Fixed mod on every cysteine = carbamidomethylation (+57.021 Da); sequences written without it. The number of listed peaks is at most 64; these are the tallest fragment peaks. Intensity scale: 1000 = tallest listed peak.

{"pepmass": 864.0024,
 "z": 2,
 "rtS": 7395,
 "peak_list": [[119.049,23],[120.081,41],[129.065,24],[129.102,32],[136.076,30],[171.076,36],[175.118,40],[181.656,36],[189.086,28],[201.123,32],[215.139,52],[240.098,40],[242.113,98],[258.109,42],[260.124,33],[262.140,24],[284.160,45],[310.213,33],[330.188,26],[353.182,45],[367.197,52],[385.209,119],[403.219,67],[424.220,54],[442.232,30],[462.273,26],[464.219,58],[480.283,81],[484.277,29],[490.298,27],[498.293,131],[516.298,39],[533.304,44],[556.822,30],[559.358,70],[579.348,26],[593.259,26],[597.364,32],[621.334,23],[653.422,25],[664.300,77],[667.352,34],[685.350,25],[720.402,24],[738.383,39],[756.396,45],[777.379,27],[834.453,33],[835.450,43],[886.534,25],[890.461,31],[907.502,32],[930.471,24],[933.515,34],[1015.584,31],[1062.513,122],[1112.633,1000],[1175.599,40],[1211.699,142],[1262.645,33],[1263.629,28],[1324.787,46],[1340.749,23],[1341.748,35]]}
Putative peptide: STLTLVPEIVDLVTAR (99%)
Modified residues: none | Formula: C77H135N19O25 | Matched intensity: 53% | Bonds covered: 8 of 15 | Precursor neutral mass: 1725.990 Da | Residues the ladder does not order: S1-T2, L3-T4, I9-D11, L12-A15
Marked peaks: 171.076 [b2-H2O] | 175.118 [y1] | 189.086 [b2] | 201.123 [internal VT] | 215.139 [internal TL] | 284.160 [b3-H2O] | 310.213 [internal LVP] | 385.209 [b4-H2O] | 403.219 [b4] | 498.293 [b5-H2O] | 516.298 [b5] | 556.822 [y10++] | 559.358 [y5] | 597.364 [b6-H2O] | 886.534 [y8] | 1015.584 [y9] | 1112.633 [y10] | 1211.699 [y11] | 1324.787 [y12]
Looks chimeric with: EQIAATAAISAGDQSIGDLIAEAMDK, charge 3, m/z 863.76; its peaks: 258.109 [b2] | 262.140 [y2] | 442.232 [b4] | 464.219 [y4] | 593.259 [y5] | 664.300 [y6] | 685.350 [b7] | 777.379 [y7] | 890.461 [y8] | 1062.513 [y10] | 1175.599 [y11]

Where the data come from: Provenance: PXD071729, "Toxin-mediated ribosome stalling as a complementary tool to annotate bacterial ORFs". The sample comes from Mycobacterium tuberculosis H37Rv. The proteins underwent trypsin digestion. The instrument in this experiment was Orbitrap Eclipse.